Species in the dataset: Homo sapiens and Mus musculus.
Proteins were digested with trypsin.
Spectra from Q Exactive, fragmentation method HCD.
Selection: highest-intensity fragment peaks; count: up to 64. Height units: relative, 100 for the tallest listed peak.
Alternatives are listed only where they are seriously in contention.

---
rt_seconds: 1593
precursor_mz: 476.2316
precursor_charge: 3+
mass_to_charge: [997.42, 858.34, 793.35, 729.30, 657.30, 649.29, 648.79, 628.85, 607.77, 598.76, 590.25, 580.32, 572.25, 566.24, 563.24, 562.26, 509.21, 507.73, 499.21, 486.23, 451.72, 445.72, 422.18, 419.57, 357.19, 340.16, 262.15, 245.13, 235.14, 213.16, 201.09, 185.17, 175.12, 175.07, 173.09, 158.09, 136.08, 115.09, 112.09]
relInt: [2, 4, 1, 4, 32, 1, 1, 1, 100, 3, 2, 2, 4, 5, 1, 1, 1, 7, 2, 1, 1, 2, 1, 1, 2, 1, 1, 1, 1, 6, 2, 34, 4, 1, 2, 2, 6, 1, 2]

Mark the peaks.
112.09 = Imm-R-NH3, 136.08 = Imm-Y, 158.09 = y1-NH3, 173.09 = AE-CO internal, 175.12 = y1, 185.17 = a2, 201.09 = AE internal, 213.16 = b2, 245.13 = y2-NH3, 262.15 = y2, 357.19 = AER internal, 422.18 = y3, 486.23 = AERE internal, 499.21 = y8-NH3²⁺, 507.73 = y8²⁺, 509.21 = y4, 563.24 = y9-H2O²⁺, 566.24 = y5, 572.25 = y9²⁺, 598.76 = y10-H2O²⁺, 607.77 = y10²⁺, 657.30 = y11²⁺, 729.30 = y6, 858.34 = y7, 997.42 = y8-NH3

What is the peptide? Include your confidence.
LVAEREYGSC[Carbamidomethyl]SR [very strong, 99%]

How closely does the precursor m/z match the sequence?
The calculated m/z equals 476.2296; accordingly, the error equals +4.1 ppm.